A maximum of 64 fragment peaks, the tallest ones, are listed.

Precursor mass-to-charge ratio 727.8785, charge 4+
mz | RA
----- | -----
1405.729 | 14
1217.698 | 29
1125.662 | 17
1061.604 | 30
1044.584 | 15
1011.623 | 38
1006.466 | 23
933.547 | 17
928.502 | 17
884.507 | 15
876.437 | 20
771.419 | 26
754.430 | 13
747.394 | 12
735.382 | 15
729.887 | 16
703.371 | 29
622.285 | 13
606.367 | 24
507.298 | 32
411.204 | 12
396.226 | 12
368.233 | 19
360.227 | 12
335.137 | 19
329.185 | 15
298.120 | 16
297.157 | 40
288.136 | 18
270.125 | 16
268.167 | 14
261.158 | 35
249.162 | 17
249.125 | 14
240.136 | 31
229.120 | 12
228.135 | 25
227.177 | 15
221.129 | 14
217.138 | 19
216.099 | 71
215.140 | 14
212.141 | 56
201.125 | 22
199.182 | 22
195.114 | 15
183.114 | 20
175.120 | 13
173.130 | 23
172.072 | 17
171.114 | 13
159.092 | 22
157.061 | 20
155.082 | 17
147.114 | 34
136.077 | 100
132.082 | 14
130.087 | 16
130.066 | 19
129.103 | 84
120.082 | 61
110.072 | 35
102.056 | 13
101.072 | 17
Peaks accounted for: 147.114 -> y1 +K | 747.394 -> y6 | 876.437 -> y7 +E | 1405.729 -> y12 | 703.371 -> y12++ | 735.382 -> y19+++ | 129.103 -> y1-H2O | 130.087 -> y1-NH3 | 298.120 -> b2-H2O | 411.204 -> b3-H2O | 102.056 -> a1 | 288.136 -> a2 | 268.167 -> internal PGI | 110.072 -> immonium H | 120.082 -> immonium F | 136.077 -> immonium Y | 159.092 -> immonium W
Possible identities:
1. EWLYLHGFIDTKPGIYVEDLDKEK - 60%
Precursor neutral mass: 2907.485 Da

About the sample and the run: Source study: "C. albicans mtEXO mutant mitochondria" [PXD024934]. Sample: Candida albicans. Peptides were produced with trypsin as the protease. Run on LTQ Orbitrap Elite, fragmented with HCD.